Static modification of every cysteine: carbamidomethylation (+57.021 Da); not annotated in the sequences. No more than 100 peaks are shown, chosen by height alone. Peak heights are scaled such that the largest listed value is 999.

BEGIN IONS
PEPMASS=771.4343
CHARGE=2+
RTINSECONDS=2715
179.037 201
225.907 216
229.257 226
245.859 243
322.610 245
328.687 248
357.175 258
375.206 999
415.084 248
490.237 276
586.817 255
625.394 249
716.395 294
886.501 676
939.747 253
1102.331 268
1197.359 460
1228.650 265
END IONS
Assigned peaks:
mz,ion
357.175,internal INE
375.206,y3
490.237,y4
716.395,y6
886.501,y8
1228.650,y11
Top candidate: LSINEVGLLIDPMK
Estimated probability: 0.90
Elemental formula: C69H120N16O21S | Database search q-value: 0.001 | Stretches of unproven order: L1-I3, N4-V6, G7-L8, P12-K14

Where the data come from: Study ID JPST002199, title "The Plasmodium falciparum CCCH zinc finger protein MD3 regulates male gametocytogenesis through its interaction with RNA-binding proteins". Sample conditions: organism: Plasmodium falciparum. The digestion used trypsin. Fragmentation by HCD.